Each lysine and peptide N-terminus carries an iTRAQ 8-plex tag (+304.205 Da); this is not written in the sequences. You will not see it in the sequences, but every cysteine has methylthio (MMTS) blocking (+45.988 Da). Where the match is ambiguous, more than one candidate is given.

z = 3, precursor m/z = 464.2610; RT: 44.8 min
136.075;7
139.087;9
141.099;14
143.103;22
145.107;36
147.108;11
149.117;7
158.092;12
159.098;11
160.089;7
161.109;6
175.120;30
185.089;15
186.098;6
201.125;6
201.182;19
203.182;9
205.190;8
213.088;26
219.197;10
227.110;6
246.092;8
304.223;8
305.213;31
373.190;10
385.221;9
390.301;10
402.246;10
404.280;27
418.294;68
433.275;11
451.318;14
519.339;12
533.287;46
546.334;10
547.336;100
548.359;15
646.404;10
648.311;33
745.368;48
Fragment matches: 175.120 -> y1, 402.246 -> y3, 533.287 -> y4, 648.311 -> y5, 745.368 -> y6, 373.190 -> y6^2, 418.294 -> b1, 547.336 -> b2, 646.404 -> b3, 158.092 -> y1-NH3, 385.221 -> y3-NH3, 390.301 -> a1, 519.339 -> a2, 213.088 -> internal PD, 246.092 -> internal MN, 305.213 -> cleaved tag
Putative IDs: {"LEVPDMNIR": "99%"}
Mods: only the fixed ones
Elemental formula: C53[13C]7H103N16[15N]O18S
Calculated mass: 1389.7593 Da
Error: +1.4 ppm
Cleavages seen: 7 of 8
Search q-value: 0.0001
Source protein: Neuroblast differentiation-associated protein AHNAK (AHNAK, Q09666)
Location: 2482-2490
Organism: Homo sapiens
Observed mass: 1389.761 Da
Order not fixed by the main ion series: N7-I8

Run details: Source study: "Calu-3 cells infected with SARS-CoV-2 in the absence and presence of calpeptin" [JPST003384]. The sample material stems from Homo sapiens. Experimental condition: strain: Calu-3; material: cells. Proteins were cut into peptides with trypsin. Acquisition instrument: TripleTOF 5600.